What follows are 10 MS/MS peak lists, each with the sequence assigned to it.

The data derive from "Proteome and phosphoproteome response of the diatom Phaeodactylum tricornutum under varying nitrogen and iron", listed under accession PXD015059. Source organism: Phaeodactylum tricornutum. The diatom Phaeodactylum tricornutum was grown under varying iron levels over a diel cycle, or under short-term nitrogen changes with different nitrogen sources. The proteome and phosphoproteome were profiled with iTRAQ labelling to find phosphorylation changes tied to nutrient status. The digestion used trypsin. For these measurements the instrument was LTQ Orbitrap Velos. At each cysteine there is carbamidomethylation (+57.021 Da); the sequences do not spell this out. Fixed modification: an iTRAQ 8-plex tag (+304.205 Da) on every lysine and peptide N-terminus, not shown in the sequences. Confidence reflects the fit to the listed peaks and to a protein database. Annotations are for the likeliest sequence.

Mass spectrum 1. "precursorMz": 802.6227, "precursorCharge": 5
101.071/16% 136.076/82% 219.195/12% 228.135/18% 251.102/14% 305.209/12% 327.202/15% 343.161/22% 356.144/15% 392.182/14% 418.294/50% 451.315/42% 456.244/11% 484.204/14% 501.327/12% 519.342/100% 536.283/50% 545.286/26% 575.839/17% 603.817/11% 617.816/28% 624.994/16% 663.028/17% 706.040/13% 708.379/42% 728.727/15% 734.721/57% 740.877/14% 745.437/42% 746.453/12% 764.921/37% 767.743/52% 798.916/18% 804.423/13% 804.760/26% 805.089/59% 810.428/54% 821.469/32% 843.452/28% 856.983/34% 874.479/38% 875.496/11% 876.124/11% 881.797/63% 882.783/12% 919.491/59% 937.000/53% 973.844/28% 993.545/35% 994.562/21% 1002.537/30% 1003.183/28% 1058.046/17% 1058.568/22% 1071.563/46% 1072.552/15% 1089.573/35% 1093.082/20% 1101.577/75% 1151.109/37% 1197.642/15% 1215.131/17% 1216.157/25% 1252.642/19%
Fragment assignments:
451.32,y1
708.38,y9²⁺
764.92,y10²⁺
821.47,y11²⁺
856.98,y12²⁺
937.00,y13²⁺
624.99,y13³⁺
993.55,y14²⁺
1101.58,y16²⁺
734.72,y16³⁺
1151.11,y17²⁺
767.74,y17³⁺
1215.13,y18²⁺
810.43,y18³⁺
843.45,y19³⁺
881.80,y20³⁺
919.49,y21³⁺
973.84,y22³⁺
418.29,b1
519.34,b2
745.44,b4
874.48,b5
1002.54,b6
1089.57,b7
1252.64,b8
501.33,b2-H2O
1071.56,b7-H2O
1072.55,b7-NH3
228.14,VQ internal
251.10,SY internal
327.20,VQV internal
343.16,DVQ internal
356.14,PEE internal
392.18,YLD internal
456.24,LDVQ internal
484.20,PEEQ internal
101.07,immonium Q
136.08,immonium Y
Peptide call: LTPEEQSYLDVQVSELCALLNDHDVVERK with an M+1 precursor (95%)
Organism: Phaeodactylum tricornutum

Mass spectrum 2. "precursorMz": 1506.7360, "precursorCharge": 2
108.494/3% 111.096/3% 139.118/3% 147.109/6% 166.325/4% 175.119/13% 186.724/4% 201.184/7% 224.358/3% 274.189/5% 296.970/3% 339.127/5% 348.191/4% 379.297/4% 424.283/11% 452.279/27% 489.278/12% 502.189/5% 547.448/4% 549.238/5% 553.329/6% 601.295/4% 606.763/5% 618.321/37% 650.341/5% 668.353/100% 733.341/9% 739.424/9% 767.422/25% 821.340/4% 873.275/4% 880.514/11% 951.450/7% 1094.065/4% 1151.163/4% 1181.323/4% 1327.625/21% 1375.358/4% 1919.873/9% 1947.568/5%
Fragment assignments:
175.12,y1
274.19,y2
489.28,y4
618.32,y5
733.34,y6
951.45,y8
1327.63,y11
1919.87,y17
452.28,b1
553.33,b2
668.35,b3
767.42,b4
880.51,b5
601.30,y5-NH3
650.34,b3-H2O
424.28,a1
739.42,a4
Peptide call: FTDVLPDGSYVADFQTAFDENTVR with an M+1 precursor (99%)
Organism: Phaeodactylum tricornutum

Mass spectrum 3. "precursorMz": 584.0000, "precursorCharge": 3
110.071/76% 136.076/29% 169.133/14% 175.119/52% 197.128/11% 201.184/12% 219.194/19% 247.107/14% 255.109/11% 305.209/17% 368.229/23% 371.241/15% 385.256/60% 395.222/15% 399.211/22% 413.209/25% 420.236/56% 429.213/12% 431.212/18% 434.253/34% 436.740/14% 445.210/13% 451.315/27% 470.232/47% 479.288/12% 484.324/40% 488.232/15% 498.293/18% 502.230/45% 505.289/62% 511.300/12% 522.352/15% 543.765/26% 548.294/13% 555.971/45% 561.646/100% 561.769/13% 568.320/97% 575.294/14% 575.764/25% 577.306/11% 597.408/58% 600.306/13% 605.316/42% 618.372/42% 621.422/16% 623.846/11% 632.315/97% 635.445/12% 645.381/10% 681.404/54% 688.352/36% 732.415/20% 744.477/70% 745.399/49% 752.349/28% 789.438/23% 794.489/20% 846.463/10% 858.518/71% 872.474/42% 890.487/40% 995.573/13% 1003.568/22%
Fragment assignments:
175.12,y1
371.24,y3
575.29,y5
632.32,y6
745.40,y7
434.25,b1
505.29,b2
618.37,b3
732.42,b4
789.44,b5
890.49,b6
1003.57,b7
511.30,y5-CH4SO
568.32,y6-CH4SO
681.40,y7-CH4SO
794.49,y8-CH4SO
872.47,b6-H2O
305.21,intact tag
Peptide call: EALNGTLLGGM(ox)PVR with an M+2 precursor (98%)
Organism: Phaeodactylum tricornutum

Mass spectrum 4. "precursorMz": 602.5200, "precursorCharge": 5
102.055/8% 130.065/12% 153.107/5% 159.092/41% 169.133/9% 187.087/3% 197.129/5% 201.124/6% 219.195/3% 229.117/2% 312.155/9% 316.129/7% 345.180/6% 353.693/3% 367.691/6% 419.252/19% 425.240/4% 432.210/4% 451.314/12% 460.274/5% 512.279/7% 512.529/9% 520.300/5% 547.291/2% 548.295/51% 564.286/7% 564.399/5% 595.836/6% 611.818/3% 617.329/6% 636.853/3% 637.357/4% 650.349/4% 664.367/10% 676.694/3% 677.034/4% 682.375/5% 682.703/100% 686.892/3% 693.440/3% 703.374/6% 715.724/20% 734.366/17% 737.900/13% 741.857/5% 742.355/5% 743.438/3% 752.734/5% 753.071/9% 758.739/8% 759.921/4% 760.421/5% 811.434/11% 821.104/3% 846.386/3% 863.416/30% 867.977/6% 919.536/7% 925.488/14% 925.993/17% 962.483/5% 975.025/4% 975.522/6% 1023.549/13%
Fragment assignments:
451.31,y1
564.40,y2
693.44,y3
919.54,y5
460.27,y5²⁺
595.84,y7²⁺
664.37,y8²⁺
737.90,y9²⁺
811.43,y10²⁺
867.98,y11²⁺
925.49,y12²⁺
617.33,y12³⁺
975.03,y13²⁺
650.35,y13³⁺
1023.55,y14²⁺
682.70,y14³⁺
715.72,y15³⁺
758.74,y16³⁺
419.25,b1
548.30,b2
734.37,b3
863.42,b4
962.48,b5
846.39,b4-NH3
520.30,a2
169.13,VP-CO internal
197.13,VP internal
201.12,EV-CO internal
229.12,EV internal
312.16,PVD internal
316.13,EW internal
425.24,EVPV internal
102.06,immonium E
159.09,immonium W
925.99,y12²⁺+i
975.52,y13²⁺+i
Peptide call: NEWEVPVDLFFHRDPEELK with an M+1 precursor (99%)
Organism: Phaeodactylum tricornutum

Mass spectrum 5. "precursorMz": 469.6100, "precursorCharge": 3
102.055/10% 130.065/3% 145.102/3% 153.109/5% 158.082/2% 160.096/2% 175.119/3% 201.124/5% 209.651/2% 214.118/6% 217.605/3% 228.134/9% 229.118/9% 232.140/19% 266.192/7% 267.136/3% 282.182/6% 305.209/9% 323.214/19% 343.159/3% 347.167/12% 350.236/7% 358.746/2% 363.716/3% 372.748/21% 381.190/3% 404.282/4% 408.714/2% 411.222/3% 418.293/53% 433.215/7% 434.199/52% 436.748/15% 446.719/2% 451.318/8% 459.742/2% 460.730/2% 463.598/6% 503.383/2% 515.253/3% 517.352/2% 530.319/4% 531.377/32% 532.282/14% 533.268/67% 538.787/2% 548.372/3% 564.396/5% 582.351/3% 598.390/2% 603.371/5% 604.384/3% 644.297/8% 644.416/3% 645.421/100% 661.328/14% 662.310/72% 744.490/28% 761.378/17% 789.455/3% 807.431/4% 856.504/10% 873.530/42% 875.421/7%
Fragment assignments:
175.12,y1
232.14,y2
347.17,y3
434.20,y4
217.61,y4²⁺
533.27,y5
267.14,y5²⁺
662.31,y6
761.38,y7
381.19,y7²⁺
875.42,y8
418.29,b1
531.38,b2
645.42,b3
744.49,b4
873.53,b5
515.25,y5-H2O
644.30,y6-H2O
856.50,b5-NH3
503.38,a2
463.60,precursor-NH3³⁺
201.12,VE-CO internal
214.12,NV internal
228.13,LN internal
229.12,VE internal
343.16,NVE internal
102.06,immonium E
Peptide call: LLNVEVSN(deam)GR with an M+1 precursor (90%)
Organism: Phaeodactylum tricornutum

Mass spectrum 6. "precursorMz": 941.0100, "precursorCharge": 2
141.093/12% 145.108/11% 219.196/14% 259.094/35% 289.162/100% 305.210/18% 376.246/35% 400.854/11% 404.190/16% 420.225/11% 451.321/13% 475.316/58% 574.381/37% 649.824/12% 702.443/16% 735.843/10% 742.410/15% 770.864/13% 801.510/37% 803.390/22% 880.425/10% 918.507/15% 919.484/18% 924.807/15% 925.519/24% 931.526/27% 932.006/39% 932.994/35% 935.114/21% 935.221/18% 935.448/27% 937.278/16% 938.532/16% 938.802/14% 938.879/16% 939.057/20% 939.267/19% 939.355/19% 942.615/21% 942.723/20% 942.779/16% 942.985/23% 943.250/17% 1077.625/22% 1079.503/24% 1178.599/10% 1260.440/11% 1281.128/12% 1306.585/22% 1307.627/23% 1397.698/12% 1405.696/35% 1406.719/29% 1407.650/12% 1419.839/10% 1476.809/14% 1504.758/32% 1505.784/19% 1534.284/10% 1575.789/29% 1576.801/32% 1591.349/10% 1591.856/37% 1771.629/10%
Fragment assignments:
289.16,y2
404.19,y3
803.39,y8
1079.50,y10
1178.60,y11
1405.70,y13
1504.76,y14
376.25,b1
475.32,b2
574.38,b3
702.44,b4
801.51,b5
1077.63,b7
1476.81,b12
1591.86,b13
932.01,precursor-NH3²⁺
305.21,intact tag
Peptide call: AVVQVFEGTAGIDNR with an M+1 precursor (99%)
Organism: Phaeodactylum tricornutum

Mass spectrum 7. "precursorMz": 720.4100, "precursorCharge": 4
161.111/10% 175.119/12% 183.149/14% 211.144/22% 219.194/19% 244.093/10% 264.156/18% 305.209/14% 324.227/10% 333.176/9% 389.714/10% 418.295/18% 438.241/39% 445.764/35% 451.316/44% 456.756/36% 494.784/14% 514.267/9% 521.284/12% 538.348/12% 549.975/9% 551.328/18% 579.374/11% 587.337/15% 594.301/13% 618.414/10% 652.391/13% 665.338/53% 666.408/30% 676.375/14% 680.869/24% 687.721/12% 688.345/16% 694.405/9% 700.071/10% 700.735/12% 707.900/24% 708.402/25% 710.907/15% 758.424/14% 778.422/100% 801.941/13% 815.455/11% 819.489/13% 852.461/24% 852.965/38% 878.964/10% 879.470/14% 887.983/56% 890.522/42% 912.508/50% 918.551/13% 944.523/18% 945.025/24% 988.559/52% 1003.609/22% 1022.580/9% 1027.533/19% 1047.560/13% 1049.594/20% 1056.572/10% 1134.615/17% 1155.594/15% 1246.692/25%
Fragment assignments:
451.32,y1
579.37,y2
666.41,y3
707.90,y10²⁺
758.42,y11²⁺
801.94,y12²⁺
852.46,y13²⁺
887.98,y14²⁺
944.52,y15²⁺
1049.59,y17²⁺
700.07,y17³⁺
594.30,b3
665.34,b4
778.42,b5
988.56,b7
879.47,y14-NH3²⁺
1047.56,b18-NH3²⁺
324.23,LPL internal
305.21,intact tag
708.40,y10²⁺+i
852.97,y13²⁺+i
945.03,y15²⁺+i
Peptide call: SSDALPLIATSTPTHNLSVSQK with an M+3 precursor (99%)
Organism: Phaeodactylum tricornutum

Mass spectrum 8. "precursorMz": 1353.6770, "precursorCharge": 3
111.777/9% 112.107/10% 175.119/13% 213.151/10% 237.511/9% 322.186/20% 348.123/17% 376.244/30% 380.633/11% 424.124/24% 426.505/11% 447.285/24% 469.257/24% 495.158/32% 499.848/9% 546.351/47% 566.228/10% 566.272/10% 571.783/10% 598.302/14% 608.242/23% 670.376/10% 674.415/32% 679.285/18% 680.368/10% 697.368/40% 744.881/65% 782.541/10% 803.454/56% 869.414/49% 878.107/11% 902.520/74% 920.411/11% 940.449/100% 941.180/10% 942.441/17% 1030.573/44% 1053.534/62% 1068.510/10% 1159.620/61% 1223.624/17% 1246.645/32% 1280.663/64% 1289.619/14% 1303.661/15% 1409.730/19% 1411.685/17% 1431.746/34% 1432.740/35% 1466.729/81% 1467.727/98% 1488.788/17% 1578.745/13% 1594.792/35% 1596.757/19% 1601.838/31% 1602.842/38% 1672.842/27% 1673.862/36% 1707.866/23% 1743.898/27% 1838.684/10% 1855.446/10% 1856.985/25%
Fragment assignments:
175.12,y1
322.19,y2
469.26,y3
598.30,y4
869.41,y16²⁺
376.24,b1
447.29,b2
546.35,b3
674.42,b4
803.45,b5
902.52,b6
1030.57,b7
1159.62,b8
1246.65,b9
1303.66,b10
1431.75,b11
1488.79,b12
1601.84,b13
1743.90,b15
1856.99,b16
1432.74,b11+i
1602.84,b13+i
Peptide call: AAVQEVQESGQGLAAIMMEALQGEGGIIAGDEEFFR with an M+3 precursor (95%)
Organism: Phaeodactylum tricornutum

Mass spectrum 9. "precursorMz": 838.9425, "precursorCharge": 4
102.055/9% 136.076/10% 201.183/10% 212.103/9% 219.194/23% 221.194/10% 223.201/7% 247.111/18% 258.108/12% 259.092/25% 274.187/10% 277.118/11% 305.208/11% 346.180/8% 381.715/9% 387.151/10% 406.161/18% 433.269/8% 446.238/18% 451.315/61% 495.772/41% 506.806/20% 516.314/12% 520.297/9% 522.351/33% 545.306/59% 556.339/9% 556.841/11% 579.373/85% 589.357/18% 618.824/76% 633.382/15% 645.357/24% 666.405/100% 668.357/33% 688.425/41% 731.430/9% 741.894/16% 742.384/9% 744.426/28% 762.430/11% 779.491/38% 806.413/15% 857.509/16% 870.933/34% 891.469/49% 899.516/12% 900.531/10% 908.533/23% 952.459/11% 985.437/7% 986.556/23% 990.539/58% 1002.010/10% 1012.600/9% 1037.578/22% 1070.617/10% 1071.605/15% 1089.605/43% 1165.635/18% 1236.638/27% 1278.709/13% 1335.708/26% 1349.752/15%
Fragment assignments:
451.32,y1
522.35,y2
579.37,y3
666.41,y4
779.49,y5
908.53,y6
1037.58,y7
1165.64,y8
1278.71,y9
1349.75,y10
520.30,b2
633.38,b3
762.43,b4
891.47,b5
990.54,b6
1089.61,b7
1236.64,b8
1335.71,b9
744.43,b4-H2O
1071.61,b7-H2O
247.11,VM(ox) internal
258.11,QE internal
259.09,EE internal
277.12,FE internal
346.18,VVM(ox) internal
387.15,QEE internal
406.16,FEE internal
102.06,immonium E
136.08,immonium Y
Peptide call: SQIEEVVM(ox)VFEEYVALQEELSGAK with an M+1 precursor (99%)
Organism: Phaeodactylum tricornutum

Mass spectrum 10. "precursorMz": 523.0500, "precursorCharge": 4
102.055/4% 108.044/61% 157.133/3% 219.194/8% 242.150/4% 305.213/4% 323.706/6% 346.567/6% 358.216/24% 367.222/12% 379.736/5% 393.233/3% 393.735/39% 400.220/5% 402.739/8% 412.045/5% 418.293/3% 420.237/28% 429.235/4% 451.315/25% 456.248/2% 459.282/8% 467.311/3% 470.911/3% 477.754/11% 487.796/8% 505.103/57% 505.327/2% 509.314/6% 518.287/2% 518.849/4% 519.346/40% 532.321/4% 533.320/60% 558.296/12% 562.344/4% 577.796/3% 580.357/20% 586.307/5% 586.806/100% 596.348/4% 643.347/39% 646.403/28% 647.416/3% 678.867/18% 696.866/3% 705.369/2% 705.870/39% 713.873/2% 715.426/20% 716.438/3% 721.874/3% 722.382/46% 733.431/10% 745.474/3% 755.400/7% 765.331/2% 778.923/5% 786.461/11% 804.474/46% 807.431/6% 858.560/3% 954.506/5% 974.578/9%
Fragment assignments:
451.32,y1
580.36,y2
558.30,y7²⁺
586.81,y8²⁺
643.35,y9²⁺
678.87,y10²⁺
722.38,y11²⁺
778.92,y12²⁺
420.24,b1
533.32,b2
646.40,b3
733.43,b4
804.47,b5
974.58,b7
562.34,y2-H2O
577.80,y8-H2O²⁺
713.87,y11-NH3²⁺
715.43,b4-H2O
786.46,b5-H2O
505.33,a2
242.15,AIG internal
102.06,immonium E
305.21,intact tag
Peptide call: DILSAIGALDDVEK, carrying a sodium ion in place of a proton (+21.982 Da) at an undetermined site (90%)